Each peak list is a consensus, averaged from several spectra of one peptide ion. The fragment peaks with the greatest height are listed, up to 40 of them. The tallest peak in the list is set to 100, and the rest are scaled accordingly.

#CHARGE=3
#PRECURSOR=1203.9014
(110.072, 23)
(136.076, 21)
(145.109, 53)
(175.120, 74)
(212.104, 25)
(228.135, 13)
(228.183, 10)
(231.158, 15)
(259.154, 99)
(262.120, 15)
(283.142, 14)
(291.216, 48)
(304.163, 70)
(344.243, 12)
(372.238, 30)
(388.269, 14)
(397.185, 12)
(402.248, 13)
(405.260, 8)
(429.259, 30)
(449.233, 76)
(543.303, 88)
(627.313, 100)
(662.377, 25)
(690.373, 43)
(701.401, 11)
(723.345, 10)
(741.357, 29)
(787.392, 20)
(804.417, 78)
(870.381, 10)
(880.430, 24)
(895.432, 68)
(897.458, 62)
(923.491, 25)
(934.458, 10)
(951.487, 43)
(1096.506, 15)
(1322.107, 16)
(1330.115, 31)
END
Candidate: [+144.1021]-NLGNFNFPNANMNLDFNTTNVTDNRPPEER [high]
Molecular formula: C151[13C]3H233N46[15N]O52S
Calculated mass: 3608.6824 Da
Explained intensity: 85%
Order not fixed by the main ion series: P8-D15, F16-D23, N24-R25, P26-E28
Identified fragments:
ion	m/z
tag ion	145.109
y1	175.120
int. PN	212.104
int. NL	228.135
a1	231.158
b1	259.154
int. NF	262.120
int. PNA	283.142
y2	304.163
a2	344.243
b2	372.238
int. PNAN	397.185
b3	429.259
y7^2	449.233
b4	543.303
y5	627.313
a5	662.377
b5	690.373
b6-NH3	787.392
b6	804.417
y7-NH3	880.430
y15^2	895.432
y7	897.458
a7	923.491
b7-NH3	934.458
b7	951.487
y9-NH3	1096.506
y23^2	1330.115

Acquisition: Taxonomy: Plasmodium falciparum. MS/MS fragmentation: HCD.